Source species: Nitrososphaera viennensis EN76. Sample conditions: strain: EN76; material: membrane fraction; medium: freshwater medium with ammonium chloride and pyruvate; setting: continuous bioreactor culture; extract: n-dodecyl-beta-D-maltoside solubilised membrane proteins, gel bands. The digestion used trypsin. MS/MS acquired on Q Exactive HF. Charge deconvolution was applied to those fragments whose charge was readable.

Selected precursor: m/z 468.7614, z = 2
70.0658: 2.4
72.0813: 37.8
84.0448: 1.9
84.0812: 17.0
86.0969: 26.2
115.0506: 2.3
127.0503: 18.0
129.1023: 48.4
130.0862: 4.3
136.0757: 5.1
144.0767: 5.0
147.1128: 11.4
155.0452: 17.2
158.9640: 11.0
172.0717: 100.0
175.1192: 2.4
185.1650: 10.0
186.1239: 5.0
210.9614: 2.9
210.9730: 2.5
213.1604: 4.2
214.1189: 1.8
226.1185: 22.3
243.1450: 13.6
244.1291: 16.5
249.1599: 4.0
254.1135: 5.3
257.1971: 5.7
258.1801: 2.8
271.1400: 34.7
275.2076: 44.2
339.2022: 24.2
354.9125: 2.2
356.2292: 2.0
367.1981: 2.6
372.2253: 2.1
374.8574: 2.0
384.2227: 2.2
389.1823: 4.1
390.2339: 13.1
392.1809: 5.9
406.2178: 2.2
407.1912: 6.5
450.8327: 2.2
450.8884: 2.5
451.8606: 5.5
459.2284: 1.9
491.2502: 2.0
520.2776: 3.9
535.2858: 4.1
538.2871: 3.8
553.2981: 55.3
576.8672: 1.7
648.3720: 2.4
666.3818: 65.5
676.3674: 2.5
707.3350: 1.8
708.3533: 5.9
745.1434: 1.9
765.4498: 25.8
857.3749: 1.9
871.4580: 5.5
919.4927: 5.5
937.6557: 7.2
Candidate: GNVIYDKK, 99%
PTMs: none
Formula: C42H69N11O13
Calculated mass: 935.5076 Da
Share of listed intensity explained: 80%
Protein match: Uncharacterized protein (NVIE_027290, A0A060HPE4)
Position in protein: 386-393
Protein's organism: Nitrososphaera viennensis
Specificity: one end was not made by the enzyme
Marked peaks: Imm-V at 72.0813 | Imm-K-NH3 at 84.0812 | Imm-L/I at 86.0969 | y1-H2O at 129.1023 | y1-NH3 at 130.0862 | Imm-Y at 136.0757 | a2 at 144.0767 | y1 at 147.1128 | b2-NH3 at 155.0452 | b2 at 172.0717 | internal VI-CO at 185.1650 | internal NV-CO at 186.1239 | internal VI at 213.1604 | internal NV at 214.1189 | a3 at 243.1450 | internal DK at 244.1291 | b3-NH3 at 254.1135 | y2-H2O at 257.1971 | y2-NH3 at 258.1801 | b3 at 271.1400 | y2 at 275.2076 | a4 at 356.2292 | b4-NH3 at 367.1981 | y3-H2O at 372.2253 | b4 at 384.2227 | y3 at 390.2339 | internal IYD at 392.1809 | internal YDK at 407.1912 | internal VIYD at 491.2502 | internal IYDK at 520.2776 | y4-H2O at 535.2858 | y4 at 553.2981 | y5-H2O at 648.3720 | y5 at 666.3818 | y6 at 765.4498